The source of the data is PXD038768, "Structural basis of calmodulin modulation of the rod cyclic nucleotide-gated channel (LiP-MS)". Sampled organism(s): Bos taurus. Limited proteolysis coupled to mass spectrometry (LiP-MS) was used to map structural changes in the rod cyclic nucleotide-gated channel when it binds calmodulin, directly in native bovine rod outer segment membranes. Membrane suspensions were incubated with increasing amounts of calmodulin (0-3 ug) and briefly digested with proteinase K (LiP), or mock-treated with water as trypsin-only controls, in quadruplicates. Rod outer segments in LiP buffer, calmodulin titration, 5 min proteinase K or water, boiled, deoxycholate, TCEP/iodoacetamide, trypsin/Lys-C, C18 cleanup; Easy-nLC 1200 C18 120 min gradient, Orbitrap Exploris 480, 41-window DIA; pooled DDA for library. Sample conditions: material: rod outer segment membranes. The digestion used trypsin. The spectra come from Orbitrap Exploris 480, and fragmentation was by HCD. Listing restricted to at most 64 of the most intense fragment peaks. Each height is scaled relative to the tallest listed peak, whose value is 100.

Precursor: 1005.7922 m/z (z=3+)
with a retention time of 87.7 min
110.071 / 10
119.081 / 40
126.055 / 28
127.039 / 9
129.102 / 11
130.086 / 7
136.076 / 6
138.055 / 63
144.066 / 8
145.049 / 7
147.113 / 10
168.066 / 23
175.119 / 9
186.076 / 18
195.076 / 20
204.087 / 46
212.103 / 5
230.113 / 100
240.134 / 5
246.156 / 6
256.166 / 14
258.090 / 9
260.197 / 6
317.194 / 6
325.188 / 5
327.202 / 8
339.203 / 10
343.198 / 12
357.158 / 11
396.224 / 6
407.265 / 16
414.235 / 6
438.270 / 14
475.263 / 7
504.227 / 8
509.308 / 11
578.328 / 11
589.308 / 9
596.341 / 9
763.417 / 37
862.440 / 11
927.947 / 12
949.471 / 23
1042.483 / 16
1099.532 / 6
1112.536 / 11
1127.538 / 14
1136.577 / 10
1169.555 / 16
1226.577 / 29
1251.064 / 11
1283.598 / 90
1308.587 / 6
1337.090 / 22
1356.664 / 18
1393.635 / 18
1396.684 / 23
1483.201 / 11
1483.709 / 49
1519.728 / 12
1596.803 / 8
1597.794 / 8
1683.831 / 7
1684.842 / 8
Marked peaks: y1+ +K (147.113), y2+ +I (260.197), y3+ +F (407.265), y6+ +PC[Carbamidomethyl]V (763.417), y10+ (1136.577), y12+ +GY (1356.664), y13+ +Y (1519.728), y16++ +PTH (927.947), y18++ +GD[Carbamidomethyl] (1042.483), y20++ +GI (1127.538), y22++ +C[Carbamidomethyl]S (1251.064), y23++ +D (1308.587), y24++ +G (1337.090), y25++ +L (1393.635), b2+ +TQ (230.113), b3+ +L (343.198), y1-H2O+ (129.102), y1-NH3+ (130.086), b2-H2O+ (212.103), b3-H2O+ (325.188), internal-PC[Carbamidomethyl]V (357.158), internal-PC[Carbamidomethyl]VF (504.227), immonium H (110.071), immonium Y (136.076)
Top candidate: TQLGDC[Carbamidomethyl]SGIGD[Carbamidomethyl]PTHYGYSTGQPC[Carbamidomethyl]VFIK - 55%; alternatively TQLGDC[Carbamidomethyl]SGIGDPTH[Carbamidomethyl]YGYSTGQPC[Carbamidomethyl]VFIK - 20%
Localization is not certain.